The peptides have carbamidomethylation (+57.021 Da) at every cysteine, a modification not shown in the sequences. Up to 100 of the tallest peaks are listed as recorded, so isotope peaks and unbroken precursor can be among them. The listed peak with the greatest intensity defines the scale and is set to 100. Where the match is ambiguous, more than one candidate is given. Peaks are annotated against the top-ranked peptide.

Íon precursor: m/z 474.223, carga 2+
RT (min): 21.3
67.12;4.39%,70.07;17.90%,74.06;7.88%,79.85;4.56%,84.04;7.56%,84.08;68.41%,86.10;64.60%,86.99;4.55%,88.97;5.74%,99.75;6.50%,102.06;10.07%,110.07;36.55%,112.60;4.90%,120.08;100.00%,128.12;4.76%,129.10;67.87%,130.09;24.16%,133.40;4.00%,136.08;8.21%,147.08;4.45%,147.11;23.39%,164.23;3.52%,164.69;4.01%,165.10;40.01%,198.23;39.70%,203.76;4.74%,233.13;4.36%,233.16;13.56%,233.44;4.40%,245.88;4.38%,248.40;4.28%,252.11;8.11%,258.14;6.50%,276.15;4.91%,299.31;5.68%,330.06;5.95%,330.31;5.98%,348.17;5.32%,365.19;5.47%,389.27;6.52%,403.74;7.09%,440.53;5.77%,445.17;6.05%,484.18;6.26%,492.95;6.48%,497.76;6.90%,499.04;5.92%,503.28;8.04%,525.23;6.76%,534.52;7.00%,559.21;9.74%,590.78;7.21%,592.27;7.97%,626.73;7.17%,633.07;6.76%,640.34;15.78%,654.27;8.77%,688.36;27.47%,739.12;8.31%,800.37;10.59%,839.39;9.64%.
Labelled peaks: y1 147.11; y2 276.15; y4 503.28; y5 640.34; y6 800.37; b3 445.17; b4 559.21; y1-18 129.10; y1-17 130.09; y2-18 258.14; HNL internal 365.19; immonium E-18 84.04; immonium K-17 84.08; immonium L/I 86.10; immonium E 102.06; immonium H 110.07; immonium F 120.08
Shortlist:
1. FCHNLEK, probability 0.99
PTMs: only the fixed ones
Monoisotopic mass: 946.4331 Da
Bond coverage: 6 of 6
Order not shown by the fragments: none

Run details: Species: Schistosoma mansoni. Conditions of this sample: material: esophageal fragment of adult worm; time: adult, 45 days after mouse infection. Proteolysis was carried out with trypsin. The instrument in this experiment was Q Exactive HF.